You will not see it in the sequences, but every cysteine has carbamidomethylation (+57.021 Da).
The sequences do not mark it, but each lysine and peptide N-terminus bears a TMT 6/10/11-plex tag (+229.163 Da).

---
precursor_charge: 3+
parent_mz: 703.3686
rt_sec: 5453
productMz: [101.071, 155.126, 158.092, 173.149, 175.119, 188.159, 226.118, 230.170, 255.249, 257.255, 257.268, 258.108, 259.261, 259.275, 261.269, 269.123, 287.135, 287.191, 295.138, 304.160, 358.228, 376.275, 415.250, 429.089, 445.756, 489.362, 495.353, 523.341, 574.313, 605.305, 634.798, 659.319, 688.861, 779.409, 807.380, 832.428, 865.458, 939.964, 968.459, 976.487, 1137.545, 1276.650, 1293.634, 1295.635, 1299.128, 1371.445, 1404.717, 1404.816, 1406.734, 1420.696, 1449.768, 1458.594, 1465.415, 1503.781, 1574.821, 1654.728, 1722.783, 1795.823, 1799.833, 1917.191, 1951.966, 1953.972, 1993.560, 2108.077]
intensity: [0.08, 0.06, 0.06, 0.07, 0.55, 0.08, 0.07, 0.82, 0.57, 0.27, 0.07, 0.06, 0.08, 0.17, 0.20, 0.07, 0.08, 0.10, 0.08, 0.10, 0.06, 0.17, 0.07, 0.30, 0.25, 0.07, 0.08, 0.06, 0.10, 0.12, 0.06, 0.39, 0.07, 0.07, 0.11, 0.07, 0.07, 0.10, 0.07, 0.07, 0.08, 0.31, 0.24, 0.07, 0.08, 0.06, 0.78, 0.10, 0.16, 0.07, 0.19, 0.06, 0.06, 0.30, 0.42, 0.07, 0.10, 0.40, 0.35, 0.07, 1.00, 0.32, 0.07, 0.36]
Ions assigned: y1 +R 175.119, y2 +E 304.160, y5 +AMV 605.305, y7 +QV 832.428, y10 +MKE 1449.768, b1 +G 287.191, b2 +Q 415.250, b4 +ED 659.319, b6++ +MK 574.313, b7 +E 1276.650, b8 +Q 1404.717, b9 +V 1503.781, b10 +A 1574.821, y1-NH3 158.092, y2-NH3 287.135, b10-NH3++ 779.409, p 2108.077, imm Q 101.071, tag ion 230.170
Rank 1: GQEDMKEQVAMVER
Posterior probability: 99%
PTMs: only the fixed ones | Calculated mass: 2107.0808 Da | Share of listed intensity explained: 43% | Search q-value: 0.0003 | Measured neutral mass: 2107.084 Da | Order not fixed by the main ion series: E3-D4, M5-K6, M11-V12

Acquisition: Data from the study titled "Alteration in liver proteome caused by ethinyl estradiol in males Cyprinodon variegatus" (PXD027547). Source organism: Cyprinodon variegatus. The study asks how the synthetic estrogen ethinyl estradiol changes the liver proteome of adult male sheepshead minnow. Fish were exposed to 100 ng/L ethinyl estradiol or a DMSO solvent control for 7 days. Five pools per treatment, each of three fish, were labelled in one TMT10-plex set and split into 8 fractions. Conditions of this sample: run type: fraction series; material: liver; sex: male; TMT mix: 5 ethinyl estradiol 100 ng/L pools and 5 solvent control (DMSO) pools; time: 7 days exposure. Digestion enzyme: trypsin. Spectra were acquired on LTQ Orbitrap Elite.